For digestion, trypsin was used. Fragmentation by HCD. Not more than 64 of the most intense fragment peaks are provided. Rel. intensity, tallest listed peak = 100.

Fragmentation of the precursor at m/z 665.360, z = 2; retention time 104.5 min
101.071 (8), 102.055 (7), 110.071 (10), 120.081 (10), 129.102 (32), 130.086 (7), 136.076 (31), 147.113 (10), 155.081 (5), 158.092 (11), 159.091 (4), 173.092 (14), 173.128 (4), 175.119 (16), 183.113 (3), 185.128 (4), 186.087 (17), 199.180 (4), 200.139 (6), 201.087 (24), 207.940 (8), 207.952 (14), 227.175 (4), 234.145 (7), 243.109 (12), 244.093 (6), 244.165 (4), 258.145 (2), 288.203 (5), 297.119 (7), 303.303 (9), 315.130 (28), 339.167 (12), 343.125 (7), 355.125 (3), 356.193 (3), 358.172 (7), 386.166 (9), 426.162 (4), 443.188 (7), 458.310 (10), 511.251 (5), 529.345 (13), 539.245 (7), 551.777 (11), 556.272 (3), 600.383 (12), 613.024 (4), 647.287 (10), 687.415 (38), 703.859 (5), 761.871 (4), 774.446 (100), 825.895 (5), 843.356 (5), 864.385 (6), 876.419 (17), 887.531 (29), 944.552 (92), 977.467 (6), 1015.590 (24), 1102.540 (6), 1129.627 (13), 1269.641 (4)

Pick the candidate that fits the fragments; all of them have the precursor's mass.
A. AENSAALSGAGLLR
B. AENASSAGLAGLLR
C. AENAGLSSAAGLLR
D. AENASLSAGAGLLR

C.

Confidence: 0.99
Ion assignments: 102.055 [imm. E]; 158.092 [y1-NH3]; 173.092 [a2]; 175.119 [y1]; 186.087 [internal NA]; 199.180 [internal LL-CO]; 201.087 [b2]; 227.175 [internal LL]; 243.109 [internal NAG]; 244.093 [internal EN]; 258.145 [internal GLS]; 288.203 [y2]; 297.119 [b3-H2O]; 315.130 [b3]; 356.193 [internal NAGL]; 358.172 [a4]; 386.166 [b4]; 426.162 [b5-NH3]; 443.188 [b5]; 458.310 [y4]; 529.345 [y5]; 539.245 [b6-NH3]; 556.272 [b6]; 600.383 [y6]; 687.415 [y7]; 774.446 [y8]; 887.531 [y9]; 944.552 [y10]; 1015.590 [y11]; 1129.627 [y12]